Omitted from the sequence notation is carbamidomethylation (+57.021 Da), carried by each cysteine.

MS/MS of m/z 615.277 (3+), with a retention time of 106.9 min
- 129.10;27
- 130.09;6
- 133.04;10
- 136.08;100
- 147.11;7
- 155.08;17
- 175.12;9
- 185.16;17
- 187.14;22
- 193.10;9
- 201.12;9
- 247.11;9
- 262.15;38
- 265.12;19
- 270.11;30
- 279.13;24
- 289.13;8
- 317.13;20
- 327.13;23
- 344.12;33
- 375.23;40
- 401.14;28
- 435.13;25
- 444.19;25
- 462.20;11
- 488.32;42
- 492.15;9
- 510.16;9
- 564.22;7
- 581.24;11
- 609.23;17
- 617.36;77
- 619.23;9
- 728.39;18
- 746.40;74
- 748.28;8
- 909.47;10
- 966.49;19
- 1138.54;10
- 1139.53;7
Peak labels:
imm C(cam)	133.04
imm Y	136.08
internal PG	155.08
y(2)	262.15
a(2)	265.12
internal PGD	270.11
internal CGV	317.13
internal PGDG	327.13
y(3)	375.23
b(3)-H2O	435.13
y(4)	488.32
b(4)-H2O	492.15
b(4)	510.16
a(5)	581.24
b(5)	609.23
y(5)	617.36
internal PGDGYE	619.23
y(6)-H2O	728.39
y(6)	746.40
y(7)	909.47
y(8)	966.49
y(10)	1138.54
Top candidate: EYCGVPGDGYEELIRS [secure]
Modifications: only the fixed ones
Backbone bonds with an ion: 10 of 15
Observed mass: 1842.809 Da
Order not shown by the fragments: E1-G4, G7-D8, R15-S16

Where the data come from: For digestion, trypsin was used. Instrument of acquisition: Q Exactive Plus.